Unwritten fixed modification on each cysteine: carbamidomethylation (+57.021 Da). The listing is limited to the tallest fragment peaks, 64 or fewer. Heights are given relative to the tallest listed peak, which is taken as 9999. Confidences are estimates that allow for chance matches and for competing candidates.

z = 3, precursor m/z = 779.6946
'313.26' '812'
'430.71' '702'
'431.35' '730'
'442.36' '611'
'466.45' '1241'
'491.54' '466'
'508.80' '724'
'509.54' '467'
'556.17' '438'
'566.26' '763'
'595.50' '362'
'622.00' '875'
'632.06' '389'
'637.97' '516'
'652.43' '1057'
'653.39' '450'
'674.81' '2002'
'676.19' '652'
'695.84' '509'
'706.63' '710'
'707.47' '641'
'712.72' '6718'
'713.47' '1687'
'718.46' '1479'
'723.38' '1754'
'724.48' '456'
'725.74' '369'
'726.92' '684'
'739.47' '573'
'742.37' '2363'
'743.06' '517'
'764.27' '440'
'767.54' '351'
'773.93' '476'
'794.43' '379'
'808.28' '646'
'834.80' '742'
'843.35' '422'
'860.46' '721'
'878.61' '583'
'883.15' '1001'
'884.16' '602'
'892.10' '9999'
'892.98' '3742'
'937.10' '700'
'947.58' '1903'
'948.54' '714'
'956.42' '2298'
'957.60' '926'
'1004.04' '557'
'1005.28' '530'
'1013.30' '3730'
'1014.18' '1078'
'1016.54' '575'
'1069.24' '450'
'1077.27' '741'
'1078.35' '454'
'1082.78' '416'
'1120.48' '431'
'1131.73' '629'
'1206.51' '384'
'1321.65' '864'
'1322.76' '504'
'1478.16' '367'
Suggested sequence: IAQIEPCHEQN[Deamidated]GVHAADGYAR
Est. probability: 99%
PTMs: deamidation on N11
Formula: C98H149N31O34S
Monoisotopic mass: 2336.0604 Da
Matched intensity: 60%
Bonds covered: 9 of 20
Measured neutral mass: 2336.062 Da
Interpreted peaks: y7 723.38, y8 860.46, y10 1016.54, y10++ 508.80, y11 1131.73, y11++ 566.26, y16++ 892.10, y17++ 956.42, y18++ 1013.30, y19++ 1077.27, y19+++ 718.46, y20+++ 742.37, b3 313.26, b10 1206.51, b11 1321.65, b13++ 739.47, y16-H2O++ 883.15, y17-H2O++ 947.58, y18-H2O++ 1004.04, b7-H2O 794.43, y4 or b8-H2O++ 466.45, b6 or y6 652.43, y19-H2O+++ or y19-NH3+++ 712.72, y7 isotope 724.48, b11 isotope 1322.76

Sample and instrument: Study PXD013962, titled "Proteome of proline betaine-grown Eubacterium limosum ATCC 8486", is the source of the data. Sample: Eubacterium limosum. Sample details: strain: ATCC 8486; material: cells; medium: defined medium with 50 mM proline betaine; treatment: growth substrate proline betaine. The protease here was trypsin. Mass spectrometer used: Orbitrap Fusion. Fragment m/z values are accurate only to about 0.5.